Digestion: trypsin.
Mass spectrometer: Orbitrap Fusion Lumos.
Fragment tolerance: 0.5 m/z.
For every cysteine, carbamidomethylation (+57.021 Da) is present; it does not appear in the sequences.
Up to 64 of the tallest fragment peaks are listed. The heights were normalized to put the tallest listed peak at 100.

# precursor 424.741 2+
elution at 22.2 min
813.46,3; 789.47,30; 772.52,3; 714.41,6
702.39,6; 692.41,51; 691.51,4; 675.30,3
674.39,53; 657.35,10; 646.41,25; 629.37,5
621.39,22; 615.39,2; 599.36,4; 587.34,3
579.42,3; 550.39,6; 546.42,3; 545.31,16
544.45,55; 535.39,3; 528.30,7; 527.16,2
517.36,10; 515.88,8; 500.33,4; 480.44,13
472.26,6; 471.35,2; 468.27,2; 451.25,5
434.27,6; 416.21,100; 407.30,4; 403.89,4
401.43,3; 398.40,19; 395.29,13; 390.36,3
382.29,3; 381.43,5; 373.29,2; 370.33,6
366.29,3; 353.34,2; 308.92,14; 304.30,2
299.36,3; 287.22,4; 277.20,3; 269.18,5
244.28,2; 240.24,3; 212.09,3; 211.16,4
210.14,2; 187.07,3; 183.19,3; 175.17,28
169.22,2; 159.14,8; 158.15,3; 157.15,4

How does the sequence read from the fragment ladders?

Neutral mass 847.467 Da (precursor m/z 424.741, 2+).

In the y series, reading runs from the C-terminus and begins at water plus a proton (19.018):
y1 175.17: +156.15 = R
y2 304.30: +129.13 = E
y3 451.25: +146.95 = F
y4 550.39: +99.14 = V
y5 621.39: +71.00 = A
y6 692.41: +71.02 = A
Final y -> MH+: 156.06 = R

b series, read from the N-terminus, beginning at a proton (1.007):
b 299.36: +298.35 = residues left unassigned
b 398.40: +99.04 = V
b 674.39: +275.99 = a gap that fits E + F, or E + M(+15.99), or L/I + Y (order open)
From: last b ion; to: whole peptide (MH+ - H2O); difference: 156.07 = R

matched_peptide = RAAVFER; calculated_mass = 847.466 Da.

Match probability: 99%
Identified fragments: 416.21 [prec-H2O++], 674.39 [b6], 692.41 [y6], 175.17 [y1], 646.41 [a6], 621.39 [y5], 398.40 [b4], 517.36 [a5], 657.35 [b6-NH3], 528.30 [b5-NH3], 370.33 [a4], 434.27 [y3-NH3], 550.39 [y4], 451.25 [y3], 287.22 [y2-NH3], 157.15 [y1-H2O], 211.16 [b2-NH3], 299.36 [b3], 304.30 [y2], 210.14 [b2-H2O]